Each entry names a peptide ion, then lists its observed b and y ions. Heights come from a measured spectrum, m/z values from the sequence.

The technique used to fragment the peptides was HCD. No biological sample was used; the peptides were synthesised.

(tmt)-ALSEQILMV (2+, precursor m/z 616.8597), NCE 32
118.0863 = 0.01 y1
249.1267 = 0.24 y2
301.2073 = 0.01 b1
362.2108 = 0.03 y3
414.2914 = 0.05 b2
501.3234 = 0.06 b3
630.3660 = 0.14 b4
758.4246 = 1.00 b5
871.5087 = 0.74 b6
984.5927 = 0.27 b7

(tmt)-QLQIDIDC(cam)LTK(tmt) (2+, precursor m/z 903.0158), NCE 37
358.2288 = 1.00 b1
376.2757 = 0.67 y1
471.3128 = 0.52 b2
477.3234 = 0.40 y2
590.4075 = 0.16 y3
599.3714 = 0.87 b3
712.4555 = 0.21 b4
750.4381 = 0.62 y4
827.4824 = 0.76 b5
865.4651 = 0.30 y5
940.5665 = 0.14 b6
978.5491 = 0.38 y6
1055.5934 = 0.41 b7
1093.5760 = 0.35 y7
1206.6602 = 0.23 y8
1215.6241 = 0.14 b8
1328.7081 = 0.08 b9
1334.7188 = 0.13 y9
1429.7559 = 0.07 b10
1447.8027 = 0.18 y10

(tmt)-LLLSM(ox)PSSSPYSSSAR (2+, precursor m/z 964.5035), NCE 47
175.1190 = 0.29 y1
246.1561 = 0.07 y2
333.1881 = 0.06 y3
343.2543 = 1.00 b1
420.2201 = 0.06 y4
456.3383 = 0.53 b2
507.2521 = 0.03 y5
569.4224 = 0.17 b3
656.4544 = 0.12 b4
767.3682 = 0.06 y7
854.4003 = 0.02 y8
941.4323 = 0.02 y9
1125.5171 = 0.03 y11

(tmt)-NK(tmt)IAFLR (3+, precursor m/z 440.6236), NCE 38
175.1190 = 0.72 y1
288.2030 = 0.04 y2
344.2131 = 0.08 b1
351.2392 = 0.30 b2++
407.7812 = 0.30 b3++
435.2714 = 0.07 y3
443.2997 = 1.00 b4++
488.8289 = 0.07 y6++
506.3085 = 0.11 y4
516.8339 = 0.49 b5++
573.3760 = 0.14 b6++
619.3926 = 0.07 y5
701.4710 = 0.01 b2
885.5922 = 0.01 b4

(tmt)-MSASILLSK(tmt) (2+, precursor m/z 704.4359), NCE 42
361.2107 = 0.59 b1
376.2757 = 0.58 y1
445.2996 = 0.04 y6++
448.2427 = 0.49 b2
463.3078 = 0.70 y2
519.2798 = 0.41 b3
576.3918 = 0.45 y3
606.3119 = 1.00 b4
689.4759 = 0.33 y4
719.3959 = 0.57 b5
802.5599 = 0.08 y5
832.4800 = 0.47 b6
889.5920 = 0.09 y6
945.5640 = 0.14 b7
960.6291 = 0.05 y7
1032.5961 = 0.05 b8
1047.6611 = 0.09 y8

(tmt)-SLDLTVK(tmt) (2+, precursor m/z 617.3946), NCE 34
317.2022 = 0.25 b1
376.2757 = 0.43 y1
430.2863 = 0.14 b2
475.3441 = 0.24 y2
545.3132 = 1.00 b3
576.3918 = 0.29 y3
658.3973 = 0.19 b4
689.4759 = 0.63 y4
759.4450 = 0.25 b5
804.5028 = 0.23 y5
858.5134 = 0.16 b6
917.5869 = 0.17 y6

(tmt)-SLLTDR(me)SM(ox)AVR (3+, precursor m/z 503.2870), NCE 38
175.1190 = 1.00 y1
274.1874 = 0.08 y2
317.2022 = 0.24 b1
345.2245 = 0.24 y3
375.2080 = 0.21 y6++
430.2863 = 0.69 b2
465.2845 = 0.14 b6++
492.2599 = 0.05 y4
508.8005 = 0.15 b7++
543.3704 = 0.46 b3
579.2919 = 0.14 y5
582.3182 = 0.11 b8++
617.8368 = 0.18 b9++
667.3710 = 0.11 b10++
759.4450 = 0.70 b5

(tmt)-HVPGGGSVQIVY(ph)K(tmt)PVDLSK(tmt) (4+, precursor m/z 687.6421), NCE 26
376.2757 = 0.16 y1
411.2270 = 0.27 b7++
444.2736 = 0.12 y6++
460.7612 = 0.18 b8++
463.3078 = 0.13 y2
466.2975 = 0.15 b2
524.7905 = 1.00 b9++
529.6368 = 0.06 y9+++
567.3315 = 0.18 y10+++
576.3918 = 0.13 y3
581.3325 = 0.47 b10++
621.0095 = 0.13 b13+++
622.9026 = 0.10 y7++
630.8668 = 0.08 b11++
691.4188 = 0.16 y4
744.4174 = 0.53 y8++
793.9516 = 0.99 y9++
794.4464 = 0.66 y18+++
821.4467 = 0.08 b7
850.4937 = 0.72 y10++
887.5400 = 0.17 y6
914.5229 = 0.16 y11++
1048.5737 = 0.17 b9